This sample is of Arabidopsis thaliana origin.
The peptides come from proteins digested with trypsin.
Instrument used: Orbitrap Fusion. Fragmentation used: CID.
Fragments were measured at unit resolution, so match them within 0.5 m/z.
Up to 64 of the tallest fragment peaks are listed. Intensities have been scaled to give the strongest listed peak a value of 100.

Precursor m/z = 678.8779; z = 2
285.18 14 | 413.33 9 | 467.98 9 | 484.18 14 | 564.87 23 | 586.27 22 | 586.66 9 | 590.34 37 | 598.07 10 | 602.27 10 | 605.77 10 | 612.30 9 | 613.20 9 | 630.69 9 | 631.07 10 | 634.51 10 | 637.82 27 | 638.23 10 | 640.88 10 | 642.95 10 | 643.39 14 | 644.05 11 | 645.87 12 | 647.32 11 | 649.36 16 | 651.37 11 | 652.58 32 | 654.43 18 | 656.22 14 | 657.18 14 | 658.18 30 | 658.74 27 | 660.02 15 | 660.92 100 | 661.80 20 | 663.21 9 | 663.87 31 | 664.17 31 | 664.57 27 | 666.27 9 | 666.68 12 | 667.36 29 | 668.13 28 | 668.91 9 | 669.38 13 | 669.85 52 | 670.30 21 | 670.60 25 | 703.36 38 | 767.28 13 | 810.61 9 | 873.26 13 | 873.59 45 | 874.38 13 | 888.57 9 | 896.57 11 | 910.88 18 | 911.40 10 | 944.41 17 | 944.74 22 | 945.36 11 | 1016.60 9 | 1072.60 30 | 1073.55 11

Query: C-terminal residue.
Lysine [K].

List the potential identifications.
1. GQVQAGLIENLSK, 99%

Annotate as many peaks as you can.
{"b3": 285.18, "b4": 413.33, "b5": 484.18, "y5": 590.34, "b7": 654.43, "precursor-H2O^2+": 669.85, "y6": 703.36, "b8": 767.28, "y8": 873.59, "b9": 896.57, "y9": 944.74, "y10": 1072.60, "y10 M+1": 1073.55}

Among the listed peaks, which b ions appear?
b3, b4, b5, b7, b8 and b9.

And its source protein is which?
Ypt/Rab-GAP domain of gyp1p superfamily protein (F27B13.190, Q9SZR5), residues 788 to 800 (other genes whose proteins hold it: 5).

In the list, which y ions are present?
y5, y6, y8, y9 and y10.

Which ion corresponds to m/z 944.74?
m/z 944.74 represents y9, namely the last 9 residues (AGLIENLSK), charge 1+.